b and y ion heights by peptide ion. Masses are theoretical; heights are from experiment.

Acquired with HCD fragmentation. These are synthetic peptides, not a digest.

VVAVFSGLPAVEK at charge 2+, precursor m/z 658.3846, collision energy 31
147.113 58 y1
199.144 65 b2
270.181 100 b3
276.155 5 y2
357.213 12 y7^2+
369.250 19 b4
375.224 6 y3
446.261 23 y4
474.263 4 y9^2+
543.314 56 y5
656.398 5 y6
713.419 25 y7
800.451 49 y8
947.520 86 y9
1046.588 20 y10
1117.625 38 y11

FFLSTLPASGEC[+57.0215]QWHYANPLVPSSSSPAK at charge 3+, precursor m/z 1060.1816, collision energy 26
295.144 17 b2
315.203 5 y3
402.235 2 y4
408.228 12 b3
495.260 3 b4
576.299 1 y6
596.308 4 b5
709.392 5 b6
760.384 47 y8
859.452 4 y9
1014.983 1 y18^2+
1069.589 8 y11
1108.016 3 y20^2+
1151.531 6 y21^2+
1183.632 3 y12
1187.050 3 y22^2+
1235.576 100 y23^2+
1254.669 4 y13
1292.118 12 y24^2+
1342.642 7 y25^2+
1386.158 9 y26^2+
1417.732 3 y14
1554.791 1 y15

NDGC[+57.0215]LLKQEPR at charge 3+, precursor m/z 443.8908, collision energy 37
136.589 1 y2^2+
175.119 24 y1
230.077 4 b2
272.172 100 y2
287.099 1 b3
329.188 13 y5^2+
385.730 10 y6^2+
401.214 11 y3
442.272 4 y7^2+
522.287 3 y8^2+
529.273 51 y4
550.798 3 y9^2+
608.311 1 y10^2+
657.368 32 y5
770.452 18 y6
883.536 6 y7
1043.567 1 y8

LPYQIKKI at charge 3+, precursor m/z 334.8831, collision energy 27
132.102 15 y1
260.197 50 y2
388.292 20 y3
396.753 23 y6^2+
436.274 7 b7^2+
445.279 100 y7^2+
501.376 13 y4
502.266 9 b4
629.434 34 y5
792.498 53 y6

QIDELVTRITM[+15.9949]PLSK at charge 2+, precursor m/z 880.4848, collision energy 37
147.113 51 y1
234.145 100 y2
242.150 37 b2
347.229 13 y3
444.282 87 y4
486.219 25 b4
702.400 8 y12^2+
955.521 9 b8
1161.666 11 y10
1316.688 24 b11

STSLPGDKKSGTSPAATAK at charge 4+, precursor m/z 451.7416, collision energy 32
147.113 15 y1
189.087 31 b2
218.150 12 y2
276.119 4 b3
279.666 41 y6^2+
319.198 15 y3
389.203 2 b4
390.235 22 y4
461.272 25 y5
472.588 100 y15^3+
509.780 5 y11^2+
510.283 7 y16^3+
539.293 1 y17^3+
558.325 43 y6
572.976 2 y18^3+
573.828 13 y12^2+
631.341 3 y13^2+
645.357 7 y7
659.852 20 y14^2+
708.378 94 y15^2+
743.381 2 b16^2+
746.404 2 y8
764.920 3 y16^2+
803.426 6 y9
808.436 2 y17^2+
890.458 10 y10
1018.553 6 y11

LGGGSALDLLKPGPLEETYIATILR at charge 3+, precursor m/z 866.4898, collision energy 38
171.113 17 b2
175.119 23 y1
228.134 11 b3
288.203 4 y2
372.188 4 b5
443.225 12 b6
502.335 11 y4
556.309 4 b7
573.372 26 y5
671.336 9 b8
686.456 23 y6
709.898 4 y12^2+
738.409 4 y13^2+
784.420 5 b9
786.935 23 y14^2+
849.519 25 y7
850.983 25 y15^2+
950.567 22 y8
1079.609 23 y9
1208.652 20 y10
1321.736 7 y11
1418.789 11 y12
1475.810 16 y13
1572.863 100 y14
1700.958 6 y15

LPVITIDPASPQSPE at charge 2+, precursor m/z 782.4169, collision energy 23
148.060 1 y1
211.144 1 b2
245.113 100 y2
310.213 3 b3
332.145 24 y3
423.297 3 b4
460.204 1 y4
524.344 2 b5
557.257 38 y5
637.428 4 b6
644.289 7 y6
715.326 1 y7
752.455 13 b7
812.378 7 y8
920.545 6 b9
927.405 3 y9
1007.577 21 b10
1040.490 1 y10
1104.630 1 b11
1141.537 1 y11
1232.688 8 b12
1254.621 1 y12
1319.721 23 b13

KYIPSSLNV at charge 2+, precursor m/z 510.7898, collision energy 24
118.086 15 y1
232.129 35 y2
292.166 4 b2
338.687 1 b6^2+
345.213 2 y3
395.229 2 b7^2+
405.250 100 b3
432.245 2 y4
452.250 4 b8^2+
502.302 6 b4
519.277 3 y5
589.334 5 b5
616.330 86 y6
676.366 22 b6
729.414 3 y7
789.451 47 b7
903.493 31 b8

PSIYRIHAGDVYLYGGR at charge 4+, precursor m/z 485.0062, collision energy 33
145.085 1 y3^2+
175.119 6 y1
185.092 5 b2
226.616 5 y4^2+
232.140 2 y2
283.158 1 y5^2+
289.162 40 y3
298.176 1 b3
370.861 4 b10^3+
434.245 8 b7^2+
452.225 74 y4
469.764 6 b8^2+
498.275 4 b9^2+
547.283 2 y14^3+
555.788 100 b10^2+
565.309 26 y5
605.322 39 b11^2+
617.341 2 b5
686.854 10 b12^2+
728.373 3 y6
730.425 2 b6
867.484 3 b7
938.521 1 b8
995.542 1 b9
1110.569 3 b10
1209.637 2 b11
1372.701 1 b12